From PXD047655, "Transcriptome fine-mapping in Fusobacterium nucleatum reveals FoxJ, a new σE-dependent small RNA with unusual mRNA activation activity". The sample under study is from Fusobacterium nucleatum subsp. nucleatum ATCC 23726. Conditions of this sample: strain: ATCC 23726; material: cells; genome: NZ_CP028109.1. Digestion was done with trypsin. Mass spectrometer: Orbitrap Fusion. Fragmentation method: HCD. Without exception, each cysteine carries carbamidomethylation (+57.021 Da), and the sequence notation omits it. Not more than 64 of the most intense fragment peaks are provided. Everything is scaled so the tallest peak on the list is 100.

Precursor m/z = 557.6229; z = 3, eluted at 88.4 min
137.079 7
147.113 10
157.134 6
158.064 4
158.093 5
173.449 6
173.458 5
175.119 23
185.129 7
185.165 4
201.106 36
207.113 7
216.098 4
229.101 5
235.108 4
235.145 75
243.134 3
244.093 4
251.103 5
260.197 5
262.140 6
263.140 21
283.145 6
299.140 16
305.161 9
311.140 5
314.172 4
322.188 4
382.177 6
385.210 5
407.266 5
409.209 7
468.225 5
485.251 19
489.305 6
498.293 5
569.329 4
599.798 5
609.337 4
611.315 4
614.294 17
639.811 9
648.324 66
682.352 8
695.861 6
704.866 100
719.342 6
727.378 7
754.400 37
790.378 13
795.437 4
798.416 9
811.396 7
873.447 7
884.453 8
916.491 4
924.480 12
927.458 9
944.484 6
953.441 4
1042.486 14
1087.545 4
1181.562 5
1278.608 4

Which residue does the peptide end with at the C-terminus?
Arginine, symbol R.

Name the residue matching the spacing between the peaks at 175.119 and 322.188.
The step is 147.069; phenylalanine (F) has residue mass 147.068 and matches it.

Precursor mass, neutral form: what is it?
1669.847 Da, obtained as 3 × (m/z − 1.00728).

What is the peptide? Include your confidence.
YVLPRDEAIEYFR (secure, 99%)

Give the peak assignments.
* 175.119 = y1 +R
* 322.188 = y2 +F
* 485.251 = y3 +Y
* 614.294 = y4 +E
* 727.378 = y5 +I
* 798.416 = y6 +A
* 927.458 = y7 +E
* 1042.486 = y8 +D
* 599.798 = y9++ +R
* 648.324 = y10++ +P
* 704.866 = y11++ +L
* 754.400 = y12++ +V
* 263.140 = b2 +YV
* 873.447 = b7
* 944.484 = b8 +A
* 158.093 = y1-NH3
* 305.161 = y2-NH3
* 468.225 = y3-NH3
* 299.140 = y4-NH3++
* 1181.562 = y9-NH3
* 1278.608 = y10-NH3
* 639.811 = y10-NH3++
* 695.861 = y11-H2O++
* 235.145 = a2
* 916.491 = a8
* 157.134 = internal AI-CO
* 185.129 = internal AI
* 243.134 = internal IE
* 283.145 = internal YF-CO
* 311.140 = internal YF
* 314.172 = internal EAI
* 682.352 = internal PRDEAI

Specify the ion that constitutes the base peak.
For m/z 704.866, the assignment is y11++: the last 11 residues (LPRDEAIEYFR), charge 2+.

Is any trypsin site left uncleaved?
1 missed: after R5.

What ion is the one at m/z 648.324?
m/z 648.324 is identified as y10++, representing the last 10 residues (PRDEAIEYFR), charge 2+.